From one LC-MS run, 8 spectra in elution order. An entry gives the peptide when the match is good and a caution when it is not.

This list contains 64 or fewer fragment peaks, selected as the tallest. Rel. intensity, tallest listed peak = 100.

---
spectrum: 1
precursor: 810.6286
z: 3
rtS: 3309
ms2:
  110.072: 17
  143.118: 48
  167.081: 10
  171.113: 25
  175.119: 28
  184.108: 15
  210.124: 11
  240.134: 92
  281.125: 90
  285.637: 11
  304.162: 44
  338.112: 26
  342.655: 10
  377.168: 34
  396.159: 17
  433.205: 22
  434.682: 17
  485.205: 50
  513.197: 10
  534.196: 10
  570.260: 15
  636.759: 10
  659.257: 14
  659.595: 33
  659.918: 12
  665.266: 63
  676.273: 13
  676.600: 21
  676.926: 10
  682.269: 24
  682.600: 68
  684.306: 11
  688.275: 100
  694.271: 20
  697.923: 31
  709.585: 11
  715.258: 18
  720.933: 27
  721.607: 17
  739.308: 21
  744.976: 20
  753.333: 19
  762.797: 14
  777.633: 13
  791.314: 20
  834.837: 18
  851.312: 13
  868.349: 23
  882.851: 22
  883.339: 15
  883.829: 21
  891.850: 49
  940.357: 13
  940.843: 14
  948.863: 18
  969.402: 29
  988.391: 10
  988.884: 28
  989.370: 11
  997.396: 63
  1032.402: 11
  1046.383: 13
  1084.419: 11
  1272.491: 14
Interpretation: GLS[Phospho]PNNSGHDSTDTDS[Phospho]NHEER selected as M+1 [0.99]
Labelled peaks: 110.07 = imm(H); 143.12 = a2; 171.11 = b2; 175.12 = y1; 240.13 = b3-H3PO4; 285.64 = y4²⁺; 304.16 = y2; 338.11 = b3; 342.66 = y5²⁺; 377.17 = y6-H3PO4²⁺; 433.21 = y3; 434.68 = y7-H3PO4²⁺; 485.21 = y8-H3PO4²⁺; 534.20 = y8²⁺; 570.26 = y4; 636.76 = y11-H3PO4²⁺; 684.31 = y5; 694.27 = y12-H3PO4²⁺; 697.92 = y18³⁺; 753.33 = y6-H3PO4; 762.80 = y13-H3PO4²⁺; 777.63 = parent-H3PO4³⁺; 791.31 = y14-H3PO4²⁺; 834.84 = y15-H3PO4²⁺; 851.31 = y6; 868.35 = y7-H3PO4; 883.83 = y15²⁺; 891.85 = y16-H3PO4²⁺; 940.84 = y16²⁺; 948.86 = y17-H3PO4²⁺; 969.40 = y8-H3PO4; 997.40 = y18-H3PO4²⁺; 1046.38 = y18²⁺; 1084.42 = y9-H3PO4; 1272.49 = y11-H3PO4

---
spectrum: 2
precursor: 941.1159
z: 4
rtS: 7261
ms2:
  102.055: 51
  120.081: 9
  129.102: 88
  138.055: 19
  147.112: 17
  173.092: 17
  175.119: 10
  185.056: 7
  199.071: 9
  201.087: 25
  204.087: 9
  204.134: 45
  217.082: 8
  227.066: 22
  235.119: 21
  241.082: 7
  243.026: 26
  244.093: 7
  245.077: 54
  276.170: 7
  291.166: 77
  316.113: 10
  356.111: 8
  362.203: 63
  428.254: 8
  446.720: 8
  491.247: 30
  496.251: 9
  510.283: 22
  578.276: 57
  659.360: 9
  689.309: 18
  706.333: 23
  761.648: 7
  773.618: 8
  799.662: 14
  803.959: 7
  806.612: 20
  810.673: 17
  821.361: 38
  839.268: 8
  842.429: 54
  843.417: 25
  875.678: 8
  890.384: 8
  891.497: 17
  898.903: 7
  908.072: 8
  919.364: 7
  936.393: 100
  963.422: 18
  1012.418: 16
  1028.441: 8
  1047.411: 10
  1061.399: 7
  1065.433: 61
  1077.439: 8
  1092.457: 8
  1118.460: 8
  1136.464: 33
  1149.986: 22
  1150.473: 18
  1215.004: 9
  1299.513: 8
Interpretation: FKPHPSNMM[Oxidation]S[Phospho]KLS[Phospho]SEDEEEDEAEDDQSEASGK selected as M+2 [0.15]; alternatively FKPHPS[Phospho]NMM[Oxidation]S[Phospho]KLSSEDEEEDEAEDDQSEASGK selected as M+2 [0.15]; alternatively FKPHPS[Phospho]NM[Oxidation]MS[Phospho]KLSSEDEEEDEAEDDQSEASGK selected as M+2 [0.15]; alternatively FKPHPS[Phospho]NMM[Oxidation]SKLS[Phospho]SEDEEEDEAEDDQSEASGK selected as M+2 [0.15]
Positional isomers that this scan does not fully resolve.
Labelled peaks, assuming the first: 102.06 = imm(E); 120.08 = imm(F); 129.10 = y1-H2O; 147.11 = y1; 173.09 = y4-NH3²⁺; 199.07 = int(SE-H2O); 201.09 = int(EA); 204.13 = y2; 217.08 = int(SE); 227.07 = int(ED-H2O); 235.12 = int(PH); 244.09 = int(DQ); 245.08 = int(ED); 276.17 = b2; 291.17 = y3; 316.11 = int(DEA); 362.20 = y4; 491.25 = y5; 510.28 = b4; 578.28 = y6; 689.31 = y7-NH3; 706.33 = y7; 821.36 = y8; 890.38 = b15-H3PO4²⁺; 919.36 = y9-NH3; 936.39 = y9; 1012.42 = b17-H3PO4²⁺; 1047.41 = y10-H2O; 1061.40 = b17²⁺; 1065.43 = y10; 1118.46 = y11-H2O; 1136.46 = y11

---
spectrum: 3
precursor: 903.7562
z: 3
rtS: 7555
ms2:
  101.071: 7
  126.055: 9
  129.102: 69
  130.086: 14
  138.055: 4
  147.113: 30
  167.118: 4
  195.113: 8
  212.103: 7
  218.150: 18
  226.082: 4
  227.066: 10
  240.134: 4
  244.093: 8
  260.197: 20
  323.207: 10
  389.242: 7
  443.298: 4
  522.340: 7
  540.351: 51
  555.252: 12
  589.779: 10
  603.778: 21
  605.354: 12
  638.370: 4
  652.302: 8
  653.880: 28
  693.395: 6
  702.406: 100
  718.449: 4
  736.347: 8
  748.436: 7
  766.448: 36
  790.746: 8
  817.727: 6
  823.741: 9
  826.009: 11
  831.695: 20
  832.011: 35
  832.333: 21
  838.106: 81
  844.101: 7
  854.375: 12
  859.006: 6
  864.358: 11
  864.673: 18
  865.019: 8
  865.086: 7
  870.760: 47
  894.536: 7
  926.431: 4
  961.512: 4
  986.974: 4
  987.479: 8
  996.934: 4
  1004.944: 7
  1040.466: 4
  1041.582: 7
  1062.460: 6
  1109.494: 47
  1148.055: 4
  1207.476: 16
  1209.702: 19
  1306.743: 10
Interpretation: AAS[Phospho]SDQLRDNS[Phospho]PPPAFKPEPPKAK selected as M+1 [0.60]; alternatively AASS[Phospho]DQLRDNS[Phospho]PPPAFKPEPPKAK selected as M+1 [0.40]
Positional isomers that this scan does not fully resolve.
Labelled peaks, assuming the first: 101.07 = imm(Q); 129.10 = y1-H2O; 130.09 = y1-NH3; 147.11 = y1; 167.12 = int(PP-CO); 195.11 = int(PP); 212.10 = b3-H3PO4; 218.15 = y2; 244.09 = int(DQ); 323.21 = int(PPK); 443.30 = y4; 540.35 = y5; 605.35 = y11²⁺; 638.37 = int(PPPAFK); 653.88 = y12²⁺; 693.40 = y13-H2O²⁺; 702.41 = y13²⁺; 748.44 = y7-H2O; 766.45 = y7; 870.76 = parent-H3PO4³⁺; 894.54 = y8; 926.43 = b9-H3PO4; 1148.06 = y20-NH3²⁺; 1207.48 = b11-H3PO4; 1209.70 = y11; 1306.74 = y12

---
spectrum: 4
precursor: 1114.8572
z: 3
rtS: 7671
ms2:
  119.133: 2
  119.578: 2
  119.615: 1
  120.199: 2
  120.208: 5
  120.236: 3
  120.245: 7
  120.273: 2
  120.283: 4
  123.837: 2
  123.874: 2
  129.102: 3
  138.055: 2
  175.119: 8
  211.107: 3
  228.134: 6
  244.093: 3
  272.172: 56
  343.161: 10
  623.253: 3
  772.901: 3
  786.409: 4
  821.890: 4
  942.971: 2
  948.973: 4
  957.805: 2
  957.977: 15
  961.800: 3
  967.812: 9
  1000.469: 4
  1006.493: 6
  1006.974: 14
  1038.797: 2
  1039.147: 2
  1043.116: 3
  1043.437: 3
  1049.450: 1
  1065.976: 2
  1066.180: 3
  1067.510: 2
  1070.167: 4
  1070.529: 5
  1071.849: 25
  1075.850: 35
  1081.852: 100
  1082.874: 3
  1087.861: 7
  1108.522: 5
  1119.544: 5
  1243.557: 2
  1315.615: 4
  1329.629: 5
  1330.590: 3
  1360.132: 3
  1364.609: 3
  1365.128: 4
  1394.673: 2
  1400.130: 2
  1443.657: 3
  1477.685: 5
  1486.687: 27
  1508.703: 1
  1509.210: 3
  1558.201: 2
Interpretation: VQDLSAGGQGSLTDSGPERRPEGPGAQAPSS[Phospho]PR selected as M+1 [0.85]
Labelled peaks: 175.12 = y1; 211.11 = b2-NH3; 228.13 = b2; 244.09 = int(QD); 272.17 = y2; 343.16 = b3; 623.25 = y5; 772.90 = y15-H3PO4²⁺; 821.89 = y15²⁺; 957.98 = y19-H3PO4²⁺; 1000.47 = b11; 1006.49 = b20²⁺; 1006.97 = y19²⁺; 1081.85 = parent-H3PO4³⁺; 1108.52 = parent-H2O³⁺; 1119.54 = b22²⁺; 1243.56 = y24²⁺; 1315.62 = b27-H2O²⁺; 1329.63 = b14; 1330.59 = y13; 1360.13 = b28²⁺; 1364.61 = y27²⁺; 1394.67 = y29-H3PO4²⁺; 1400.13 = y28²⁺; 1443.66 = y29²⁺; 1486.69 = y14; 1508.70 = y31-H3PO4²⁺; 1509.21 = y31-H3PO4²⁺ M+1

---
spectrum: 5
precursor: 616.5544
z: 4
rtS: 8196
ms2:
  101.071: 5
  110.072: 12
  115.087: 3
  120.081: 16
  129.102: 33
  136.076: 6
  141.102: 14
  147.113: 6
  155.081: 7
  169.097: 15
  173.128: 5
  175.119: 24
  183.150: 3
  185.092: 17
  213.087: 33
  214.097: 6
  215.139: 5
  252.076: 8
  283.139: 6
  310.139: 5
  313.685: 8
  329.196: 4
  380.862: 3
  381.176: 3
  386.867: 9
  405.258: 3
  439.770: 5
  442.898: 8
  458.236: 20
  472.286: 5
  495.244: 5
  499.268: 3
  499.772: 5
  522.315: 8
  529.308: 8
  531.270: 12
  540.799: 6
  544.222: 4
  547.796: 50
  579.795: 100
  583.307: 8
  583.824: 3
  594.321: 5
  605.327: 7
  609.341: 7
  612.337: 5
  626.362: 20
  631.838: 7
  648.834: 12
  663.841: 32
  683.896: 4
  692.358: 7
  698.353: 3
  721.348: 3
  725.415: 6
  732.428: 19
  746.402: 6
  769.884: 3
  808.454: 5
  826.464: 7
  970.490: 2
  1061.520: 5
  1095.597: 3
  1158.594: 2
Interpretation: AKSELT[Phospho]LTPDPAPPM[Oxidation]AHSPLHR selected as M+1 [0.45]; alternatively AKSELTLT[Phospho]PDPAPPM[Oxidation]AHSPLHR selected as M+1 [0.40]; alternatively AKS[Phospho]ELTLTPDPAPPM[Oxidation]AHSPLHR selected as M+1 [0.10]
Positional isomers that this scan does not fully resolve.
Labelled peaks, assuming the first: 110.07 = imm(H); 175.12 = y1; 310.14 = int(PDP); 381.18 = int(PDPA); 386.87 = y10³⁺; 442.90 = y12³⁺; 499.27 = y9-CH4SO²⁺; 499.77 = y9-CH4SO²⁺ M+1; 522.32 = y4; 529.31 = b5; 531.27 = y9²⁺; 547.80 = y10-CH4SO²⁺; 579.80 = y10²⁺; 609.34 = y5; 612.34 = b6-H3PO4; 631.84 = y12-CH4SO²⁺; 663.84 = y12²⁺; 721.35 = y13²⁺; 725.42 = b7-H3PO4; 746.40 = y6; 769.88 = y14²⁺; 826.46 = b8-H3PO4; 970.49 = b19-H3PO4²⁺; 1061.52 = y9; 1158.59 = y10

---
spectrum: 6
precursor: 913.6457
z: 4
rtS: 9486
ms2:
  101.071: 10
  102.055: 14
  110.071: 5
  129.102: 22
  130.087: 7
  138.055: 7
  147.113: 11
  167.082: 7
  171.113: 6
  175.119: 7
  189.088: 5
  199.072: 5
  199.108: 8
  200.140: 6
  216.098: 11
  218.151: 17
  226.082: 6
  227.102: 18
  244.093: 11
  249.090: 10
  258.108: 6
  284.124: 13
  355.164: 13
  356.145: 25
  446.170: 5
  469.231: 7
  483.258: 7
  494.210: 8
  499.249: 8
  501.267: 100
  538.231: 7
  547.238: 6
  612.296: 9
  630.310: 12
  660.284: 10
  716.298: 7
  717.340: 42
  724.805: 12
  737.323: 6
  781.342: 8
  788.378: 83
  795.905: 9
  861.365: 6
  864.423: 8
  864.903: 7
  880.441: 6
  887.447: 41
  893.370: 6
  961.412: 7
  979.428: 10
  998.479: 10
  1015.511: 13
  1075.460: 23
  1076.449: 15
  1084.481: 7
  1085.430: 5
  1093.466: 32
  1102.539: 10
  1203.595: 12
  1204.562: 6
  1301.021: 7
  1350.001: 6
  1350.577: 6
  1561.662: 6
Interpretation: ENENIHNQNPEELC[Carbamidomethyl]TS[Phospho]PTLM[Oxidation]TSQVASEPGEAK selected as M+1 [0.80]; alternatively ENENIHNQNPEELC[Carbamidomethyl]TSPT[Phospho]LM[Oxidation]TSQVASEPGEAK selected as M+1 [0.10]; alternatively ENENIHNQNPEELC[Carbamidomethyl]T[Phospho]SPTLM[Oxidation]TSQVASEPGEAK selected as M+1 [0.10]
Positional isomers that this scan does not fully resolve.
Labelled peaks, assuming the first: 101.07 = imm(Q); 102.06 = a1; 110.07 = imm(H); 129.10 = y1-H2O; 130.09 = y1-NH3; 147.11 = y1; 171.11 = int(VA); 189.09 = int(TS); 199.11 = int(PT); 200.14 = y2-H2O; 216.10 = a2; 218.15 = y2; 226.08 = b2-H2O; 227.10 = int(PE); 244.09 = b2; 249.09 = int(M[Oxidation]T); 258.11 = int(GEA); 284.12 = int(EPG); 355.16 = int(PGEA); 356.15 = int(PEE); 469.23 = int(PEEL); 483.26 = y5-H2O; 494.21 = int(HNQN); 499.25 = y10-H2O²⁺; 501.27 = y5; 538.23 = b9-H2O²⁺; 547.24 = b9²⁺; 612.30 = y6-H2O; 630.31 = y6; 660.28 = b11²⁺; 716.30 = b12-NH3²⁺; 717.34 = y7; 724.81 = b12²⁺; 737.32 = b6; 781.34 = b13²⁺; 788.38 = y8; 861.37 = b14²⁺; 887.45 = y9; 961.41 = b8-H2O; 979.43 = b8; 998.48 = y10-NH3; 1015.51 = y10; 1075.46 = b9-H2O; 1076.45 = b9-NH3; 1085.43 = b18-H2O²⁺; 1093.47 = b9; 1102.54 = y11; 1203.60 = y12

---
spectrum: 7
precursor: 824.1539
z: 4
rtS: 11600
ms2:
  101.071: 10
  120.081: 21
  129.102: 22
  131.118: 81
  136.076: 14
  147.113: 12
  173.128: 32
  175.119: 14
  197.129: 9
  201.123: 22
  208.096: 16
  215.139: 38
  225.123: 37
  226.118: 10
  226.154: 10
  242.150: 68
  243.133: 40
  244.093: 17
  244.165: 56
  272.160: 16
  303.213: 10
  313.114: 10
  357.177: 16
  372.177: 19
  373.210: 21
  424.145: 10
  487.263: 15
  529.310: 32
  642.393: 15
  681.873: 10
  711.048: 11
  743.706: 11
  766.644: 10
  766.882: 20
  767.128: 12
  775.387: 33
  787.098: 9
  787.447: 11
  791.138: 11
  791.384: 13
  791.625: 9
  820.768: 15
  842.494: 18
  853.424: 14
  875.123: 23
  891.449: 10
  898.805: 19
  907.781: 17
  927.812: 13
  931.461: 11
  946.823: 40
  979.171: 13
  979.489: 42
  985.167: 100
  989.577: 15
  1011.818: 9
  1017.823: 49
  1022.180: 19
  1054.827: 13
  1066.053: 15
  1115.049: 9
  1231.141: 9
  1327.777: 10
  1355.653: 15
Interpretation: LQDGSAYTIDWSREPLPGLTREPVAES[Phospho]PK selected as M+1 [0.85]
Labelled peaks: 101.07 = imm(Q); 129.10 = y1-H2O; 136.08 = imm(Y); 147.11 = y1; 225.12 = b2-NH3; 226.15 = y2-H2O; 242.15 = b2; 244.17 = y2; 272.16 = int(GLT); 357.18 = b3; 681.87 = y13-H3PO4²⁺; 743.71 = y19³⁺; 853.42 = y22³⁺; 891.45 = y16-H2O²⁺; 907.78 = y23³⁺; 931.46 = y24³⁺; 1017.82 = y27³⁺; 1115.05 = y19²⁺

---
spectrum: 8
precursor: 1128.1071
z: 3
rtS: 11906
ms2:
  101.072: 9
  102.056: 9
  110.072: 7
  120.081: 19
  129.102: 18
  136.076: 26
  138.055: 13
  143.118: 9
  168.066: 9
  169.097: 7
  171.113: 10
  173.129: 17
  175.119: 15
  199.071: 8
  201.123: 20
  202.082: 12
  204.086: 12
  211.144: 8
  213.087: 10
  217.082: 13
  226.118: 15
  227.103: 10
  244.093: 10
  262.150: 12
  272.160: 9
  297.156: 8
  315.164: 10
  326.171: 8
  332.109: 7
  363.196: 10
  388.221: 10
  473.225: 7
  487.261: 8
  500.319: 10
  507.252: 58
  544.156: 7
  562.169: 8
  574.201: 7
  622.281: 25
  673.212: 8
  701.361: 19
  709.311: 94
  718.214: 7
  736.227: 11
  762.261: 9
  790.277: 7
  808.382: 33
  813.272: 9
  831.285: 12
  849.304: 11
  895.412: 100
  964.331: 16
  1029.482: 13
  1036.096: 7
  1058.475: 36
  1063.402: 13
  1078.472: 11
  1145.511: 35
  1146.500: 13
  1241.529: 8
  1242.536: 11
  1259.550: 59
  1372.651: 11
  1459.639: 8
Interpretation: SSSEDDDLDVES[Phospho]DFDDASINSYSVSDGSTSR selected as M+1 [0.75]; alternatively SSSEDDDLDVESDFDDAS[Phospho]INSYSVSDGSTSR selected as M+1 [0.20]
Positional isomers that this scan does not fully resolve.
Labelled peaks, assuming the first: 102.06 = imm(E); 120.08 = imm(F); 136.08 = imm(Y); 173.13 = int(SI-CO); 175.12 = y1; 199.07 = int(SE-H2O); 201.12 = int(SI); 202.08 = int(NS); 217.08 = int(SE); 244.09 = b3-H2O; 262.15 = y2; 272.16 = int(ASI); 297.16 = int(SIN-H2O); 315.16 = int(SIN); 332.11 = int(SED); 363.20 = y3; 507.25 = y5; 622.28 = y6; 709.31 = y7; 718.21 = b7-H2O; 736.23 = b7; 808.38 = y8; 849.30 = b8; 895.41 = y9; 964.33 = b9; 1058.48 = y10; 1063.40 = b10; 1145.51 = y11; 1241.53 = y12-H2O; 1242.54 = y12-NH3; 1259.55 = y12; 1372.65 = y13

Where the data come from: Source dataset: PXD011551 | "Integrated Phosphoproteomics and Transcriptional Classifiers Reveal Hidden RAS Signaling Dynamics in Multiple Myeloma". The sample material stems from Homo sapiens. Sample details: health: multiple myeloma; strain: MM.1S; extract: phosphopeptide enrichment (Fe3+-IMAC). The peptides come from proteins digested with trypsin. Tandem mass spectra were obtained on Q Exactive Plus by means of HCD fragmentation.